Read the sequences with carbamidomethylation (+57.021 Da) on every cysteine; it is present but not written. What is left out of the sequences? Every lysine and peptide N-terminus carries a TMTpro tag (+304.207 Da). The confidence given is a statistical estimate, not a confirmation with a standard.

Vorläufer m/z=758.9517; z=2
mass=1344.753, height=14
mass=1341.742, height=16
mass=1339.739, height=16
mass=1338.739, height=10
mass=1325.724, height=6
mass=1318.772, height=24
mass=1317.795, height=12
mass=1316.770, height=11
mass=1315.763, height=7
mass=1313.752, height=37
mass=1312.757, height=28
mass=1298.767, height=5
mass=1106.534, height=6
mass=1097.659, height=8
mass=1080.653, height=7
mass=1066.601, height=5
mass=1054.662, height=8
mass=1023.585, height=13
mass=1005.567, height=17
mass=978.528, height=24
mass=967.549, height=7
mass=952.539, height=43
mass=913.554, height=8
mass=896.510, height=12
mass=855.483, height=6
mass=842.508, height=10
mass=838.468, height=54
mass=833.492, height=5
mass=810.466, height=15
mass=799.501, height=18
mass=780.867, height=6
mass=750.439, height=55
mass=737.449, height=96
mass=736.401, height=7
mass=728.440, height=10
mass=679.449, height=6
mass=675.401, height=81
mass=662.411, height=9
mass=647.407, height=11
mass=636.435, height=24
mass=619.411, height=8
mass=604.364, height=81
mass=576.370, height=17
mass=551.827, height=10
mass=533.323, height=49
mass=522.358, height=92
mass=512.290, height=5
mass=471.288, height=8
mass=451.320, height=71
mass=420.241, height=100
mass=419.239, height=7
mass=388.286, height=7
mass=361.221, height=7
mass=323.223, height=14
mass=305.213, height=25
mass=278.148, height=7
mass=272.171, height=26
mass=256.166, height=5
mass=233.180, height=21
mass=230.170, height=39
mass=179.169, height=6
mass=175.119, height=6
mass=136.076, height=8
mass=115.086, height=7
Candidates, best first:
#1 DIAAYR[Deamidated]AK [90%]
Chemical formula: C56[13C]14H115N13[15N]4O19; Mass error: -1.2 ppm; Bond coverage: 7 of 7; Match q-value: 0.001
Peak identities:
mass=1344.753, height=14 n/a
mass=1341.742, height=16 n/a
mass=1339.739, height=16 n/a
mass=1338.739, height=10 n/a
mass=1325.724, height=6 n/a
mass=1318.772, height=24 n/a
mass=1317.795, height=12 n/a
mass=1316.770, height=11 n/a
mass=1315.763, height=7 n/a
mass=1313.752, height=37 n/a
mass=1312.757, height=28 n/a
mass=1298.767, height=5 n/a
mass=1106.534, height=6 n/a
mass=1097.659, height=8 y7+
mass=1080.653, height=7 y7-NH3+
mass=1066.601, height=5 b7+
mass=1054.662, height=8 n/a
mass=1023.585, height=13 n/a
mass=1005.567, height=17 n/a
mass=978.528, height=24 b6-NH3+
mass=967.549, height=7 y6-NH3+
mass=952.539, height=43 n/a
mass=913.554, height=8 y5+
mass=896.510, height=12 y5-NH3+
mass=855.483, height=6 n/a
mass=842.508, height=10 y4+
mass=838.468, height=54 b5+
mass=833.492, height=5 n/a
mass=810.466, height=15 a5+
mass=799.501, height=18 n/a
mass=780.867, height=6 n/a
mass=750.439, height=55 parent-NH3++
mass=737.449, height=96 n/a
mass=736.401, height=7 n/a
mass=728.440, height=10 n/a
mass=679.449, height=6 y3+
mass=675.401, height=81 b4+
mass=662.411, height=9 y3-NH3+
mass=647.407, height=11 a4+
mass=636.435, height=24 n/a
mass=619.411, height=8 n/a
mass=604.364, height=81 b3+
mass=576.370, height=17 a3+
mass=551.827, height=10 n/a
mass=533.323, height=49 b2+
mass=522.358, height=92 y2+
mass=512.290, height=5 n/a
mass=471.288, height=8 n/a
mass=451.320, height=71 y1+
mass=420.241, height=100 b1+
mass=419.239, height=7 n/a
mass=388.286, height=7 n/a
mass=361.221, height=7 n/a
mass=323.223, height=14 n/a
mass=305.213, height=25 tag ion
mass=278.148, height=7 n/a
mass=272.171, height=26 n/a
mass=256.166, height=5 int. IAA
mass=233.180, height=21 n/a
mass=230.170, height=39 n/a
mass=179.169, height=6 n/a
mass=175.119, height=6 n/a
mass=136.076, height=8 Y immonium
mass=115.086, height=7 n/a

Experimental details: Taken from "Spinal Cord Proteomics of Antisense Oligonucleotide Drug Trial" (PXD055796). The sample was sourced from Homo sapiens. Experimental condition: run type: fraction series; material: spinal cord tissue; extract: high-pH reversed-phase peptide fraction; fraction: 86. The enzyme used for digestion was trypsin. Spectra from Orbitrap Astral, fragmentation method HCD.